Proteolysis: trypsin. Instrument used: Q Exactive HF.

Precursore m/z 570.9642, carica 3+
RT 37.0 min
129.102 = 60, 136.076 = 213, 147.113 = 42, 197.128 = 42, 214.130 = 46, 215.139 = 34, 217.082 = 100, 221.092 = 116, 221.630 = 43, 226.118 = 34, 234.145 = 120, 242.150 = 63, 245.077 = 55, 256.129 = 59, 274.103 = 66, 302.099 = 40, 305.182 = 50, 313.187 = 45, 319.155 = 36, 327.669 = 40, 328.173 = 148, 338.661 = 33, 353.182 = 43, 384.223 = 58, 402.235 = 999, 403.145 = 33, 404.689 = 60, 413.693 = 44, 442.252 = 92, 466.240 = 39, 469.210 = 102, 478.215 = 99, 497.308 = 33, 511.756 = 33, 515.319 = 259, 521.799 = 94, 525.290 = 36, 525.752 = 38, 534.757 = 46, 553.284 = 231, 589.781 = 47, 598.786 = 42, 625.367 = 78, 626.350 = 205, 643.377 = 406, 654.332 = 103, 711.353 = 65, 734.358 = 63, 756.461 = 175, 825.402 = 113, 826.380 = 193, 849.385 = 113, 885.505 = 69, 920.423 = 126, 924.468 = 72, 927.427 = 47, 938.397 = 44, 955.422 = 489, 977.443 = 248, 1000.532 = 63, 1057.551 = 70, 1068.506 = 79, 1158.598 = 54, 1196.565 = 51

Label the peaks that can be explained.
* 129.102 = y1-H2O+
* 147.113 = y1+
* 214.130 = b2+
* 217.082 = internal-DE-CO
* 226.118 = internal-PQ
* 234.145 = y2+
* 242.150 = internal-IQ
* 245.077 = internal-DE
* 256.129 = internal-PAS
* 274.103 = internal-TGD
* 302.099 = internal-GDE
* 305.182 = y3+
* 313.187 = y6-H2O++
* 319.155 = b6-NH3++
* 327.669 = b6++
* 328.173 = b3+
* 384.223 = y4-H2O+
* 402.235 = y4+
* 403.145 = internal-TGDE
* 404.689 = b8-H2O++
* 413.693 = b8++
* 469.210 = b9-H2O++
* 478.215 = b9++
* 497.308 = y5-H2O+
* 515.319 = y5+
* 525.290 = a5+
* 525.752 = b10-H2O++
* 534.757 = b10++
* 553.284 = b5+
* 589.781 = b11-H2O++
* 598.786 = b11++
* 625.367 = y6-H2O+
* 626.350 = y6-NH3+
* 643.377 = y6+
* 654.332 = b6+
* 711.353 = b7+
* 756.461 = y7+
* 826.380 = b8+
* 885.505 = y8+
* 927.427 = a9+
* 938.397 = b9-NH3+
* 955.422 = b9+
* 1000.532 = y9+
* 1057.551 = y10+
* 1068.506 = b10+
* 1158.598 = y11+
* 1196.565 = b11+

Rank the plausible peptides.
GRNPQTGDEIQIPASK 99%

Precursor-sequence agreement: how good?
Computed m/z 570.9638, giving +0.6 ppm error.

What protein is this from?
DNA-binding protein HU (C6Y08_17160, A0A241RTJ4, Lactiplantibacillus pentosus), residues 61 to 76; the same sequence is also encoded elsewhere (other genes: 1).